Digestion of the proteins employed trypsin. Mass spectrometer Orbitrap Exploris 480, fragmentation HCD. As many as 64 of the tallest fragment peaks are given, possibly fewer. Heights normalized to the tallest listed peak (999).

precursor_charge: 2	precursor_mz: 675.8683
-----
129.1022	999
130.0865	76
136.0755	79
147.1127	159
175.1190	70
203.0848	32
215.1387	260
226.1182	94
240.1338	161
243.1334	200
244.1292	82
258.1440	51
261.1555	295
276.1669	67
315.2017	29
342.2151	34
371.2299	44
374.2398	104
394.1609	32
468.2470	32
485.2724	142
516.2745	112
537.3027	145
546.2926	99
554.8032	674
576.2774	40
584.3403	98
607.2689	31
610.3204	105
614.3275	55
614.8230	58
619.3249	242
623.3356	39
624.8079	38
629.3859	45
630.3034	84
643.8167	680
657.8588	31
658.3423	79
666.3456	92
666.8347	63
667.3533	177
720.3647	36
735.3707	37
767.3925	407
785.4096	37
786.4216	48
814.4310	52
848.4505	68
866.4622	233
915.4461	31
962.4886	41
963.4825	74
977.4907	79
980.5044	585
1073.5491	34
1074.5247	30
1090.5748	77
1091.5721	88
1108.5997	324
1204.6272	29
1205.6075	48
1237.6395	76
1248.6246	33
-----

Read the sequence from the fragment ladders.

At charge 2+, a precursor m/z of 675.8683 gives a neutral mass of 1349.722 Da.

y fragments, read from the C-terminus, starting with one water and one proton (19.018):
y1 147.1127: +128.0949 = K
y2 261.1555: +114.0428 = N
y3 374.2398: +113.0843 = L/I
y4 537.3027: +163.0629 = Y
y5 666.3456: +129.0429 = E
y6 767.3925: +101.0469 = T
y7 866.4622: +99.0697 = V
y8 980.5044: +114.0422 = N
y9 1108.5997: +128.0953 = K
y10 1237.6395: +129.0398 = E
How far from the last y ion to MH+? 113.09 = L/I

Reading from the N-terminal end, the b series starts at a proton (1.007):
b2 243.1334: +242.1261 = a mass that would fit E + L/I, or K + N
b3 371.2299: +128.0965 = K
b4 485.2724: +114.0425 = N
b5 584.3403: +99.0679 = V
b7 814.4310: +230.0907 = a mass that would fit E + T, or M + V
b8 977.4907: +163.0597 = Y
b9 1090.5748: +113.0841 = L/I
b10 1204.6272: +114.0524 = N
Final b -> MH+ less water: 128.09 = K

The match is the peptide IEKNVTEYLNK. Its calculated mass is 1349.719 Da. These steps cannot tell L from I.

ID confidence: 99%
Peak identities: 129.1022 -> y(1)-H2O, 130.0865 -> y(1)-NH3, 136.0755 -> Imm-Y, 147.1127 -> y(1), 215.1387 -> a(2), 240.1338 -> int EK-H2O, 243.1334 -> b(2), 244.1292 -> y(2)-NH3, 258.1440 -> int EK, 261.1555 -> y(2), 342.2151 -> int KNV, 371.2299 -> b(3), 374.2398 -> y(3), 394.1609 -> int TEY, 468.2470 -> b(4)-NH3, 485.2724 -> b(4), 537.3027 -> y(4), 546.2926 -> y(9)-NH3^2, 554.8032 -> y(9)^2, 584.3403 -> b(5), 610.3204 -> y(10)-H2O^2, 619.3249 -> y(10)^2, 666.3456 -> y(5), 667.3533 -> p-NH3^2, 767.3925 -> y(6), 814.4310 -> b(7), 848.4505 -> y(7)-H2O, 866.4622 -> y(7), 962.4886 -> y(8)-H2O, 963.4825 -> y(8)-NH3, 977.4907 -> b(8), 980.5044 -> y(8), 1073.5491 -> b(9)-NH3, 1090.5748 -> b(9), 1091.5721 -> y(9)-NH3, 1108.5997 -> y(9), 1204.6272 -> b(10), 1237.6395 -> y(10)